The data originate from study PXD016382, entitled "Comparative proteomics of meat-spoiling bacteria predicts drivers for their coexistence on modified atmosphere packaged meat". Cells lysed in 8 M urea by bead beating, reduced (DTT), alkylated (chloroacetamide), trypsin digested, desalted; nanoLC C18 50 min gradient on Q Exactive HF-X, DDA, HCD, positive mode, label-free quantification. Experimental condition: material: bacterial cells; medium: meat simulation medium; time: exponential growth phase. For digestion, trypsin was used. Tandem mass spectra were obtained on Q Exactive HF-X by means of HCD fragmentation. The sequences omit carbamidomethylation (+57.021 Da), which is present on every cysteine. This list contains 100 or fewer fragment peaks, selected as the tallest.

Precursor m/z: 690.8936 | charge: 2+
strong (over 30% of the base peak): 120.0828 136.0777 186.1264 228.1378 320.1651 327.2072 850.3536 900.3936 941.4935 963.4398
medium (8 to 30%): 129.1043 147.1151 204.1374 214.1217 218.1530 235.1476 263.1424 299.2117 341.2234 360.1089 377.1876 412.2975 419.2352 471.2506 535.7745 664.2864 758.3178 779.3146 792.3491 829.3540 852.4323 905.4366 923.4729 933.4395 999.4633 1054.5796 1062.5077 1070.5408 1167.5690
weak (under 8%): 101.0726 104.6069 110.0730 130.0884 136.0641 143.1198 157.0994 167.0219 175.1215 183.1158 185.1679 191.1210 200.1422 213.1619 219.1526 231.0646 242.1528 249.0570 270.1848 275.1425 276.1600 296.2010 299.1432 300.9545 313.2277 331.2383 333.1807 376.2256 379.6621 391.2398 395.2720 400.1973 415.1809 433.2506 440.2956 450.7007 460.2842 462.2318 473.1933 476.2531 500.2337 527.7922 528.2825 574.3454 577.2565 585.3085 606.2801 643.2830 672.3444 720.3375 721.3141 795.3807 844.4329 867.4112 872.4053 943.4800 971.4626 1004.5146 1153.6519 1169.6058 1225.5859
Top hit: GAVVLPN(-nh3)GTGKTQR
P(correct): 0.25
Also possible: GAVVLPNGTGKTQ(-nh3)R [0.10]; something else [0.65]
The site of the modification is ambiguous.
Peak annotations, taking the likeliest candidate: 175.1215: y1, 844.4329: y8, 941.4935: y9, 471.2506: y9^2, 1054.5796: y10, 527.7922: y10^2, 1153.6519: y11, 228.1378: b3, 327.2072: b4, 440.2956: b5, 101.0726: a2, 200.1422: a3, 299.2117: a4, 412.2975: a5, 270.1848: internal AVV